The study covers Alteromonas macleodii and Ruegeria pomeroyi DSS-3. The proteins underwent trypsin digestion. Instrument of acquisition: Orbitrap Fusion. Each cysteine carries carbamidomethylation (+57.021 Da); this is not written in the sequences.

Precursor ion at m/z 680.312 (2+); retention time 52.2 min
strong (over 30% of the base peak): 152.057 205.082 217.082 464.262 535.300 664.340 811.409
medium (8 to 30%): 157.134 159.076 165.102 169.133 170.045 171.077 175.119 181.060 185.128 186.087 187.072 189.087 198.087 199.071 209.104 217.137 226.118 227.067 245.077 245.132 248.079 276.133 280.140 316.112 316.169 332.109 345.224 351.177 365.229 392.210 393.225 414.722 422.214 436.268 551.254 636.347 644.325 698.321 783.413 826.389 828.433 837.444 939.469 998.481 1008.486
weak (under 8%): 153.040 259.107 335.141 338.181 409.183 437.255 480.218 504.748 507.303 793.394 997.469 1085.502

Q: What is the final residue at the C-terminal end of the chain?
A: A, that is, alanine.

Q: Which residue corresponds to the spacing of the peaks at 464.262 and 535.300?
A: The separation is 71.038, consistent with alanine (A) at residue mass 71.037.

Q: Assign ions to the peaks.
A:
205.082	y2 +DA
185.128	b2 +IA
393.225	b4 +AH
464.262	b5 +A
535.300	b6 +A
664.340	b7 +E
811.409	b8 +F
939.469	b9 +Q
187.072	y2-H2O
316.112	y3-H2O
793.394	b8-H2O
1008.486	b10-H2O
504.748	b10-H2O++
157.134	a2
365.229	a4
436.268	a5
507.303	a6
636.347	a7
783.413	a8
280.140	internal-AAH
332.109	internal-SED
351.177	internal-AAHA
409.183	internal-HAAE

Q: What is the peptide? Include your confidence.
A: IAAHAAEFQSEDA (confident)

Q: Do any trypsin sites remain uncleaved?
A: No site was missed.

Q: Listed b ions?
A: b2, b4, b5, b6, b7, b8 and b9.

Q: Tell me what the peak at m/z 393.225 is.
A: Ion: b4. m/z: 393.225. Corresponds to the first 4 residues (IAAH), charge 1+.